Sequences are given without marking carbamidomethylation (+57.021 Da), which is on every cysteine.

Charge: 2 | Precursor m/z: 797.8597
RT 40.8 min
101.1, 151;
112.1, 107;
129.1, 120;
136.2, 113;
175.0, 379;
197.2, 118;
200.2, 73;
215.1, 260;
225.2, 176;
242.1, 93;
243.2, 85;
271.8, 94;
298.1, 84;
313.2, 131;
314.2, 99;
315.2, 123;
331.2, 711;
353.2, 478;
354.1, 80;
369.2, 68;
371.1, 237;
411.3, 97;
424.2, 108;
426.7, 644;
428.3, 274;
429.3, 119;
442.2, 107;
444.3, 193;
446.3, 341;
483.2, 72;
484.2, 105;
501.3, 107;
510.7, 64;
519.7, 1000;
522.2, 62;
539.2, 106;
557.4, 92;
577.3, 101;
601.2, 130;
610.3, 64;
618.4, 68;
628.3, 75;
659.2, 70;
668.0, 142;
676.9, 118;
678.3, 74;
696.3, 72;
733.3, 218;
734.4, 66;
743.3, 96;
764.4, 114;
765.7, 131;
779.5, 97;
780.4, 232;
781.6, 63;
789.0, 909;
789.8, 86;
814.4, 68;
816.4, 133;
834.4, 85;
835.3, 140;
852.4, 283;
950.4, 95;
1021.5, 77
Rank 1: ELQADADAYGDDRR (almost certain)
Formula: C64H99N21O27 | Matched intensity: 71% | Bonds covered: 12 of 13 | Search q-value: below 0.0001 | Order not fixed by the main ion series: G10-D11
Identified fragments:
101.1, 151 unknown;
112.1, 107 unknown;
129.1, 120 unknown;
136.2, 113 imm. Y;
175.0, 379 y1;
197.2, 118 unknown;
200.2, 73 unknown;
215.1, 260 a2;
225.2, 176 b2-18;
242.1, 93 unknown;
243.2, 85 unknown;
271.8, 94 unknown;
298.1, 84 unknown;
313.2, 131 y2-18;
314.2, 99 unknown;
315.2, 123 unknown;
331.2, 711 y2;
353.2, 478 b3-18;
354.1, 80 unknown;
369.2, 68 unknown;
371.1, 237 b3;
411.3, 97 unknown;
424.2, 108 b4-18;
426.7, 644 y7^2+;
428.3, 274 y3-18;
429.3, 119 unknown;
442.2, 107 b4;
444.3, 193 unknown;
446.3, 341 y3;
483.2, 72 unknown;
484.2, 105 y8^2+;
501.3, 107 unknown;
510.7, 64 y9-18^2+;
519.7, 1000 y9^2+;
522.2, 62 unknown;
539.2, 106 b5-18;
557.4, 92 unknown;
577.3, 101 y10^2+;
601.2, 130 y5-17;
610.3, 64 b6-18;
618.4, 68 y5;
628.3, 75 b6;
659.2, 70 unknown;
668.0, 142 unknown;
676.9, 118 y12^2+;
678.3, 74 unknown;
696.3, 72 unknown;
733.3, 218 y13^2+;
734.4, 66 unknown;
743.3, 96 b7;
764.4, 114 y6-17;
765.7, 131 unknown;
779.5, 97 unknown;
780.4, 232 unknown;
781.6, 63 unknown;
789.0, 909 precursor-18^2+;
789.8, 86 unknown;
814.4, 68 b8;
816.4, 133 unknown;
834.4, 85 y7-18;
835.3, 140 y7-17;
852.4, 283 y7;
950.4, 95 y8-17;
1021.5, 77 y9-17

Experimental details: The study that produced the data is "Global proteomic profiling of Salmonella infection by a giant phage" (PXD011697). Species of origin: Salmonella phage SPN3US. Conditions of this sample: material: cells; medium: M9CA medium with glucose. Digestion: trypsin. Acquired on Orbitrap Fusion Lumos. Fragments were measured at unit resolution, so match them within 0.5 m/z.